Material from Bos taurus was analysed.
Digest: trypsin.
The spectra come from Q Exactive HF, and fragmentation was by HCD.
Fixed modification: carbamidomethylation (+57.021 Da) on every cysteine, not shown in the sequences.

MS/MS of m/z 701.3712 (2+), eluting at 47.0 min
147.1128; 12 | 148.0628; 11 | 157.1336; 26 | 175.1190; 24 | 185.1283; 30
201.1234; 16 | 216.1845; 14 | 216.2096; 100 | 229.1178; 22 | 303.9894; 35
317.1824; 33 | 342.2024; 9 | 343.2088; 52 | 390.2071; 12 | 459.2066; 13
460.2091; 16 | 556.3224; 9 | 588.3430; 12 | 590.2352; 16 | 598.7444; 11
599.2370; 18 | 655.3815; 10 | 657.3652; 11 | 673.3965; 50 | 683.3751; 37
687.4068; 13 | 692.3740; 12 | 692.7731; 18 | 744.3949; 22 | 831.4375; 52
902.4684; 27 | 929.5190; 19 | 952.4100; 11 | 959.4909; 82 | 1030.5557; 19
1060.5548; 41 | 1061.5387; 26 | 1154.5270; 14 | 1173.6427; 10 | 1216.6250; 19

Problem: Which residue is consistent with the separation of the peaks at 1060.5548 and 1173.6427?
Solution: Here the gap is 113.0879, a match for leucine or isoleucine (L/I) with its residue mass of 113.0841.

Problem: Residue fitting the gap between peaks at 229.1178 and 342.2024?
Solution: The step is 113.0846; leucine or isoleucine (L/I) has residue mass 113.0841 and matches it.

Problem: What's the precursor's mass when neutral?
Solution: Neutral mass: 1400.728 Da; formula: (m/z − 1.00728) × 2.

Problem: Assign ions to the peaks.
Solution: 175.1190 (y1) | 343.2088 (y3) | 556.3224 (y5) | 657.3652 (y6) | 744.3949 (y7) | 831.4375 (y8) | 902.4684 (y9) | 959.4909 (y10) | 1060.5548 (y11) | 1173.6427 (y12) | 229.1178 (b2) | 342.2024 (b3) | 201.1234 (a2) | 692.3740 (p-H2O²⁺)

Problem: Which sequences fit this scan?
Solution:
  LDLTGASSTNVPAR, probability 99%